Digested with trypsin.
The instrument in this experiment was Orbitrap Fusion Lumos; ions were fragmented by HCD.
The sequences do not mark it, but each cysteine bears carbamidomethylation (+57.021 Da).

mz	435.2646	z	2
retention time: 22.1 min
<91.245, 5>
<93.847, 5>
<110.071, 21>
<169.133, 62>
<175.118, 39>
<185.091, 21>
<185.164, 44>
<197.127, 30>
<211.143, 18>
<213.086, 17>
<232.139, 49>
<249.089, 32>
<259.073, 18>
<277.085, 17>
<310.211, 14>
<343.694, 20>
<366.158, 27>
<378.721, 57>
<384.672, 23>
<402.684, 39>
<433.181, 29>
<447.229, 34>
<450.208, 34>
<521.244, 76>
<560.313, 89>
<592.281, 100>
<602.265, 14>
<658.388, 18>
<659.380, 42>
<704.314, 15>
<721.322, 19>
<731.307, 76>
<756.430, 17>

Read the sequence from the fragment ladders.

Precursor m/z 435.2646, charge 2+, neutral mass 868.515 Da.

y-ion ladder, read starting at the C-terminus, from H2O plus a proton (19.018):
y1 175.118: +156.100 = R
y 447.229: +272.111 = a gap of unknown composition
y 560.313: +113.084 = L/I
y 659.380: +99.067 = V
y 756.430: +97.050 = P
Last y ion to MH+: 113.09 = L/I

The b ions, taken from the N-terminus, build up from a proton (1.007):
b2 211.143: +210.136 = possibly L/I + P (order not shown)
b3 310.211: +99.068 = V

From these steps alone: LPVL<gap 272.111>R. Leu and Ile weigh the same, so both are written L.

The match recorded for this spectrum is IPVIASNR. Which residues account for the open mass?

ASN accounts for the 272.111 gap (calc. 272.112).
Its calculated mass is 868.513 Da, and the precursor gives 868.515.

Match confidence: 0.99
Peak assignments:
ion	m/z
y1+	175.118
b2+	211.143
b3+	310.211
y7++	378.721
y4+	447.229
y5+	560.313
y6+	659.380
y7+	756.430